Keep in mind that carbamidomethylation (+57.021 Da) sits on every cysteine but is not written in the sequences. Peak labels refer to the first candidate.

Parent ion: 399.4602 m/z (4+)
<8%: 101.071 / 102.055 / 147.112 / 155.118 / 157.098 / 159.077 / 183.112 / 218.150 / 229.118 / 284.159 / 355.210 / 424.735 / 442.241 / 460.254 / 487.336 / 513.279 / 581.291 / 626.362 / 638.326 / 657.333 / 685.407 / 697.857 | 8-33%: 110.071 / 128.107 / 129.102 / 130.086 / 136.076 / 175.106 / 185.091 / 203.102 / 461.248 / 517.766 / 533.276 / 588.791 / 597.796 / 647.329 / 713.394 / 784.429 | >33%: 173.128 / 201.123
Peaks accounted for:
147.112 → y1
218.150 → y2
355.210 → y3
442.241 → y4
513.279 → y5
626.362 → y6
713.394 → y7
784.429 → y8
461.248 → y9 2+
533.276 → y11 2+
597.796 → y12 2+
647.329 → y13 2+
697.857 → y14 2+
201.123 → b2
129.102 → y1-H2O
130.086 → y1-NH3
588.791 → y12-H2O 2+
638.326 → y13-H2O 2+
183.112 → b2-H2O
284.159 → b3-H2O
173.128 → a2
159.077 → int(AS)
175.106 → int(TT-CO)
185.091 → int(TT-H2O)
203.102 → int(TT)
229.118 → int(VE)
102.055 → imm E
110.071 → imm H
Peptide matches:
1. VTTVEGSHASLASHAK: 99%
Chemical formula: C67H111N21O24; Bond coverage: 13 of 15; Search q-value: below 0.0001; Observed mass: 1593.812 Da; Residues whose order the peaks leave open: V1-T2, G6-S7

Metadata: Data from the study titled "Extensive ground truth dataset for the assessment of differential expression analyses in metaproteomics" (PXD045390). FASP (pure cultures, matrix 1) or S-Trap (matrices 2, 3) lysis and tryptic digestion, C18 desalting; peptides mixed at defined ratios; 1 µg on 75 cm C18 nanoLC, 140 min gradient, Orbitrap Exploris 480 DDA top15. The digesting enzyme was trypsin. MS instrument: Orbitrap Exploris 480 | fragmentation: HCD.